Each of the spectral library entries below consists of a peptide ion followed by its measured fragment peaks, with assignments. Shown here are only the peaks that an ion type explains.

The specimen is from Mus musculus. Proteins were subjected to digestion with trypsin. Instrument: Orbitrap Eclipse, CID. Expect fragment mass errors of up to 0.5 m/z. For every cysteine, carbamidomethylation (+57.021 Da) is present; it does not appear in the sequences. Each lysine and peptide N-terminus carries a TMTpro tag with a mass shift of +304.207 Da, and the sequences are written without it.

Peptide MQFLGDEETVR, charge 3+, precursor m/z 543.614
175.11 3 y1
274.25 5 y2
356.21 24 b3^2+
375.15 10 y3 or y6^2+
394.25 2 y7-H2O^2+
412.95 75 b4^2+
436.35 3 b1
441.39 24 b5^2+
459.70 16 y8^2+
499.10 11 b6^2+
504.30 9 y4
533.37 8 y9^2+
564.41 20 b2
627.93 8 b8^2+
678.46 6 b9^2+
711.42 66 b3
712.52 9 b3 M+1
718.85 10 b10-H2O^2+
748.39 18 y6
749.47 2 y6 M+1
805.44 100 y7
824.46 8 b4
881.43 3 b5
918.53 4 y8
996.62 3 b6
1065.63 1 y9
How sure: confident, 99%

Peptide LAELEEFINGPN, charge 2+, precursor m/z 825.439
287.23 12 y3
384.10 9 y4-NH3
401.27 23 y4
471.16 8 b2-H2O
661.50 12 y6
790.52 19 y7
860.45 18 b5
989.69 26 b6
1136.67 38 b7
1249.66 100 b8
1250.55 14 b8 M+1
1363.89 36 b9
1402.78 24 b10-H2O
1420.79 29 b10
How sure: confident, 99%

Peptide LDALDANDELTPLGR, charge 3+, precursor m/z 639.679
232.08 7 y2
418.32 7 b1
442.27 93 y4
508.16 13 y9^2+
543.43 53 y5 or y10^2+
566.81 13 b8^2+
622.27 11 b9-H2O^2+
631.53 5 b9^2+
656.39 16 y6
687.99 68 b10^2+
717.53 16 b4
729.58 24 b11-H2O^2+
738.46 100 b11^2+
750.32 5 y14^2+
785.36 7 y7
832.42 22 b5
834.50 11 b13-H2O^2+
900.48 7 y8
903.56 14 b6
1014.47 6 y9
1017.50 9 b7
How sure: confident, 99%

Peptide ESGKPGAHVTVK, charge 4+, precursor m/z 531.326
451.57 23 y1
458.53 100 b8^3+
491.61 66 b9^3+
506.07 16 b4^2+
550.65 18 y2
556.96 2 y8^2+
618.67 31 b7^2+
651.32 55 y3
652.48 16 y3 M+1
687.21 21 b8^2+
750.49 9 y4
751.42 4 y4 M+1
How sure: confident, 99%